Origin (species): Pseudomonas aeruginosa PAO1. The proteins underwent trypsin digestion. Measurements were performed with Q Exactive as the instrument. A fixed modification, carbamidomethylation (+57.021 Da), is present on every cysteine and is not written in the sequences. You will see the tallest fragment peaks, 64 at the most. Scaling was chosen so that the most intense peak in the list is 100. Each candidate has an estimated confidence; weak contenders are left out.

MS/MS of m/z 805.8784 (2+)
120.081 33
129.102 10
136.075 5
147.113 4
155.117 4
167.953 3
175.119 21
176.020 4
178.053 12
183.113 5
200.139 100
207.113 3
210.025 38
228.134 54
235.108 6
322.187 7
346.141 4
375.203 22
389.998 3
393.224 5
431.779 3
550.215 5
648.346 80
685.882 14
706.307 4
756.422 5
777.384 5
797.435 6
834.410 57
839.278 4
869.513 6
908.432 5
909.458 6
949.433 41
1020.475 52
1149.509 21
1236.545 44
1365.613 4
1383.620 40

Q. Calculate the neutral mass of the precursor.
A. With 1.00728 as the proton mass, (m/z − 1.00728) × 2 = 1609.742 Da.

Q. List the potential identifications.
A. NIFSEADGEPSAAFR, 99%

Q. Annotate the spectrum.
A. {"a2": 200.139, "y6": 648.346, "y8": 834.410, "b2": 228.134, "y10": 1020.475, "y12": 1236.545, "y9": 949.433, "y13": 1383.620, "immonium F": 120.081, "b3": 375.203, "y11": 1149.509, "y1": 175.119, "y2": 322.187, "internal FS": 235.108, "y3": 393.224, "y7": 777.384, "y13-H2O": 1365.613, "internal FS-CO": 207.113}

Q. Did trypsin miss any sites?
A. None were missed.

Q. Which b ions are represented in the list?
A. b2 and b3.

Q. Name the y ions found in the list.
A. y1, y2, y3, y6, y7, y8, y9, y10, y11, y12 and y13.

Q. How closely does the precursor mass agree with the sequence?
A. The m/z should be 805.8759 in theory, so the error is +3.1 ppm.